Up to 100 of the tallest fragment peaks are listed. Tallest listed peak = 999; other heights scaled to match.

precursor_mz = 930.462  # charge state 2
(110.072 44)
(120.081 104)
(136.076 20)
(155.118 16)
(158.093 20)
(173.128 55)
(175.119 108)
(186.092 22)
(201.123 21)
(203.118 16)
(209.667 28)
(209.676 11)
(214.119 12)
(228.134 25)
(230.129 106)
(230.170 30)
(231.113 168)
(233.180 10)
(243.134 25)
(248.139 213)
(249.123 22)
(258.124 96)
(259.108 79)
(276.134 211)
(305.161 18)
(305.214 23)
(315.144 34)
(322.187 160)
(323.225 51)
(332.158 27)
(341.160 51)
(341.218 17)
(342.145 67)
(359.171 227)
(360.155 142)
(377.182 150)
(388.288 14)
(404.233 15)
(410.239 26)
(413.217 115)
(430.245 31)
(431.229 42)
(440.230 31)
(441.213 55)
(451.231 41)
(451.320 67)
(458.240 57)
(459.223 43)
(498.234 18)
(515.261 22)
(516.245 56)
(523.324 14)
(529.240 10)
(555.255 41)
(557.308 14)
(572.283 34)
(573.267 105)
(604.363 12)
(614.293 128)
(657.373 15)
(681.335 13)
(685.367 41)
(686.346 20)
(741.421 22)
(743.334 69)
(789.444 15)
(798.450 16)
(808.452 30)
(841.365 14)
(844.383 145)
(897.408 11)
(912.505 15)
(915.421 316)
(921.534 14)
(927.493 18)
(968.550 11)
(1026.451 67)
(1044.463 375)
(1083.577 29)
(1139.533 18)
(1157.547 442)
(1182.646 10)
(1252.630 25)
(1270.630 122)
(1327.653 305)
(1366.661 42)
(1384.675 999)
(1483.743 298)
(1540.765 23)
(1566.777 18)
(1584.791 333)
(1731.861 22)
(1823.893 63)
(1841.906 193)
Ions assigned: 120.081 imm F; 136.076 imm Y; 158.093 y1-NH3; 173.128 internal TV-CO; 175.119 y1; 201.123 internal TV; 214.119 internal VGG; 228.134 internal GGL; 231.113 internal FT-H2O; 243.134 internal LE; 248.139 a2; 249.123 internal FT; 258.124 b2-H2O; 259.108 b2-NH3; 276.134 b2; 305.161 y2-NH3; 322.187 y2; 341.218 internal GGLL; 359.171 b3-H2O; 360.155 b3-NH3; 377.182 b3; 451.231 y3; 458.240 b4-H2O; 459.223 b4-NH3; 515.261 b5-H2O; 516.245 b5-NH3; 572.283 b6-H2O; 573.267 b6-NH3; 614.293 y4; 685.367 b7-H2O; 686.346 b7-NH3; 743.334 y5; 798.450 b8-H2O; 844.383 y6; 897.408 y7-H2O; 915.421 y7; 927.493 b9-H2O; 1026.451 y8-H2O; 1044.463 y8; 1139.533 y9-H2O; 1157.547 y9; 1252.630 y10-H2O; 1270.630 y10; 1327.653 y11; 1366.661 y12-H2O; 1384.675 y12; 1483.743 y13; 1566.777 y14-H2O; 1584.791 y14; 1731.861 y15
Leading candidate: QFTVGGLLEATEYEFR
Est. probability: 99%
Theoretical neutral mass: 1858.9101 Da; Intensity explained: 80%; Cleavages seen: 15 of 15; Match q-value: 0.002; Taxon: Python bivittatus; Measured neutral mass: 1858.909 Da; Order not shown by the fragments: none

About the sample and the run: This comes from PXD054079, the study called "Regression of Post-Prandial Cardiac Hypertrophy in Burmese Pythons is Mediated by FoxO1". Sample organism: Python bivittatus. Sample conditions: material: heart ventricle tissue; mixed: pooled feeding timepoints (TMT multiplex). The digestion used trypsin. Data were collected on Q Exactive HF-X. Peaks come from MaxQuant's processed lists, in which most multiply charged fragments are given as 1+.